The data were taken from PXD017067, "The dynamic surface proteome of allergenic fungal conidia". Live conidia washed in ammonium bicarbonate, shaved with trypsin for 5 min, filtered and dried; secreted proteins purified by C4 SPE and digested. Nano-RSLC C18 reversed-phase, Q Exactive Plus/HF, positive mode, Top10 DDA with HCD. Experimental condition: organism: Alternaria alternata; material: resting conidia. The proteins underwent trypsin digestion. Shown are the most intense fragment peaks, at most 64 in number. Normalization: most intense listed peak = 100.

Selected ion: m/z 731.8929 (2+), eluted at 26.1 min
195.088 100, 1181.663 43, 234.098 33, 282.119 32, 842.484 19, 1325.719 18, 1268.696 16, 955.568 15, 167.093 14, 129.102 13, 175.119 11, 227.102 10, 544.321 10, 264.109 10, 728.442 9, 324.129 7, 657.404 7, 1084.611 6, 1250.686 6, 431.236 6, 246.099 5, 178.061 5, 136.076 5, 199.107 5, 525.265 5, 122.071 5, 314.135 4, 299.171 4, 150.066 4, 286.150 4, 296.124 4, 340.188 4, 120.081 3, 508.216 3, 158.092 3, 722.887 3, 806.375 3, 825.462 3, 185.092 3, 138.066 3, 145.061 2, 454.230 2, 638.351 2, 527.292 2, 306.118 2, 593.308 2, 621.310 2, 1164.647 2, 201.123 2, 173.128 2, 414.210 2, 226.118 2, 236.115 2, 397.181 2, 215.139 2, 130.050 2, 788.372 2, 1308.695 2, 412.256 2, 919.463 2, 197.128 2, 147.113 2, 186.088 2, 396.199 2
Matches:
1. HGSPEINAILQQR - secure
PTMs: none; Error: +1.7 ppm; Explained intensity: 79%; Backbone bonds with an ion: 11 of 12; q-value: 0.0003; From protein: geranylgeranyl diphosphate synthase (CC77DRAFT_1075893, A0A177DDR1); Precursor neutral mass: 1461.771 Da
Ions assigned: y1 175.12, y3 431.24, y4 544.32, y5 657.40, y6 728.44, y7 842.48, y8 955.57, y9 1084.61, y10 1181.66, y11 1268.70, y12 1325.72, b2 195.09, b3 282.12, b5 508.22, b8 806.38, b9 919.46, y1-NH3 158.09, y2-NH3 286.15, y3-NH3 414.21, y4-NH3 527.29, y7-NH3 825.46, y10-NH3 1164.65, y11-H2O 1250.69, y12-NH3 1308.70, b3-H2O 264.11, b8-H2O 788.37, a2 167.09, precursor-H2O^2 722.89, internal GS 145.06, internal SP 185.09, internal NA 186.09, internal PE-CO 199.11, internal PE 227.10, internal SPE-H2O 296.12, internal INA 299.17, internal SPE 314.14, internal PEI 340.19, internal INAI 412.26, internal PEIN 454.23, internal PEINA 525.27, internal PEINAI 638.35